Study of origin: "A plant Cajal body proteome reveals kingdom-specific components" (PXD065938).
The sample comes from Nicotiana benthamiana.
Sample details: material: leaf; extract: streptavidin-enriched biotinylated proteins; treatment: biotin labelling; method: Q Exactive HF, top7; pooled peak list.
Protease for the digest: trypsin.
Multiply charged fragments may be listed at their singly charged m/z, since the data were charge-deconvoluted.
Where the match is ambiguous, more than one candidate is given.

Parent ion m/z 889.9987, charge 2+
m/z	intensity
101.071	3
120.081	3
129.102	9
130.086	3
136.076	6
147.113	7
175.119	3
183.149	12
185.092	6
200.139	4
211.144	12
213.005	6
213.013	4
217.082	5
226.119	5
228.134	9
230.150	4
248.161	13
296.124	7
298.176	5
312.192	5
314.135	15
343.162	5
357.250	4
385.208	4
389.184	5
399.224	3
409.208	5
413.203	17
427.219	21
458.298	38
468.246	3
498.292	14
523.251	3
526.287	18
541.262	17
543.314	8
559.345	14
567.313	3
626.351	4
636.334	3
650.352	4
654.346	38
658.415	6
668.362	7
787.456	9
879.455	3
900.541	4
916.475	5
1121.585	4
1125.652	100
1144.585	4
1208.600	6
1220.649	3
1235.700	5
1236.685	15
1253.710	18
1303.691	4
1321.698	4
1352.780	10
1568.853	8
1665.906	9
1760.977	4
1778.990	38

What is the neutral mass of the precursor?
1777.983 Da, obtained as 2 × (m/z − 1.00728).

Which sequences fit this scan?
- LPSEVQPQLEVTPITK	99%

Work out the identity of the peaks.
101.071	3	immonium Q
120.081	3	unassigned
129.102	9	y1-H2O
130.086	3	y1-NH3
136.076	6	unassigned
147.113	7	y1
175.119	3	unassigned
183.149	12	a2
185.092	6	int(PS)
200.139	4	int(VQ-CO)
211.144	12	b2
213.005	6	unassigned
213.013	4	unassigned
217.082	5	int(SE)
226.119	5	int(QP)
228.134	9	int(VQ)
230.150	4	y2-H2O
248.161	13	y2
296.124	7	int(PSE-H2O)
298.176	5	b3
312.192	5	int(TPI)
314.135	15	int(PSE)
343.162	5	unassigned
357.250	4	unassigned
385.208	4	unassigned
389.184	5	unassigned
399.224	3	a4
409.208	5	b4-H2O
413.203	17	int(PSEV)
427.219	21	b4
458.298	38	y4
468.246	3	int(PQLE)
498.292	14	a5
523.251	3	unassigned
526.287	18	b5
541.262	17	int(PSEVQ)
543.314	8	unassigned
559.345	14	y5
567.313	3	int(PQLEV)
626.351	4	a6
636.334	3	b6-H2O
650.352	4	unassigned
654.346	38	b6
658.415	6	y6
668.362	7	int(PQLEVT)
787.456	9	y7
879.455	3	b8
900.541	4	y8
916.475	5	unassigned
1121.585	4	b10
1125.652	100	y10
1144.585	4	unassigned
1208.600	6	unassigned
1220.649	3	b11
1235.700	5	y11-H2O
1236.685	15	y11-NH3
1253.710	18	y11
1303.691	4	b12-H2O
1321.698	4	b12
1352.780	10	y12
1568.853	8	y14
1665.906	9	y15
1760.977	4	unassigned
1778.990	38	parent

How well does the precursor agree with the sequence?
By calculation the m/z is 889.9986, which means an error of +0.2 ppm.

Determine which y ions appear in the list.
y1, y2, y4, y5, y6, y7, y8, y10, y11, y12, y14 and y15.

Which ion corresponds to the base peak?
For m/z 1125.652, the assignment is y10: the last 10 residues (PQLEVTPITK), charge 1+.